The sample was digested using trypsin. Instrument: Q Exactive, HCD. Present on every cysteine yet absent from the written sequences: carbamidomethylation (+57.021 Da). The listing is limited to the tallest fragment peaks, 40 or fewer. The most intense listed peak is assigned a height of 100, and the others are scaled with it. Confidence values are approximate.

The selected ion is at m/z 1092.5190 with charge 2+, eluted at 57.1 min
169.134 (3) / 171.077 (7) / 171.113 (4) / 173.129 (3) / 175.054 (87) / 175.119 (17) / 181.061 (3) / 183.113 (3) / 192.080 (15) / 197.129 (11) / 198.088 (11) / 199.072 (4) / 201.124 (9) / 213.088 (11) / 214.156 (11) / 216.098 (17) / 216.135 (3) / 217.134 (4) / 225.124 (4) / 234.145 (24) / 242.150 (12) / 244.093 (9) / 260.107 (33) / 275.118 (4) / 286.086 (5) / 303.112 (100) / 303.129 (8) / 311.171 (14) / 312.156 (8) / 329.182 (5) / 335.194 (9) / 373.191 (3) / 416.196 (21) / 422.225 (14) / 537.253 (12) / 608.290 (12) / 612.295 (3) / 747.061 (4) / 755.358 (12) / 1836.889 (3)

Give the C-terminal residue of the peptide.
The residue is lysine (K).

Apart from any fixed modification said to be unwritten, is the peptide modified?
Yes. Mods: carbamylation on the N-terminus.

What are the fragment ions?
234.145 = y(2); 335.194 = y(3); 422.225 = y(4); 537.253 = y(5); 608.290 = y(6); 755.358 = y(7); 175.054 = b(1); 303.112 = b(2); 416.196 = b(3); 216.135 = y(2)-H2O; 286.086 = b(2)-NH3; 275.118 = a(2); 173.129 = internal-LS-CO; 183.113 = internal-LS-H2O; 198.088 = internal-SQ-H2O; 201.124 = internal-LS; 214.156 = internal-QL-CO; 216.098 = internal-SQ; 242.150 = internal-QL; 303.129 = internal-SQS; 311.171 = internal-QLS-H2O; 329.182 = internal-QLS

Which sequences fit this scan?
[Carbamyl]-MQLSQSLDNLQQFADSTSK 0.90

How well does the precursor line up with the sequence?
The theoretical value, m/z 1092.5155, yields a relative error of +3.2 ppm.

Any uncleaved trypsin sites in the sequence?
None present.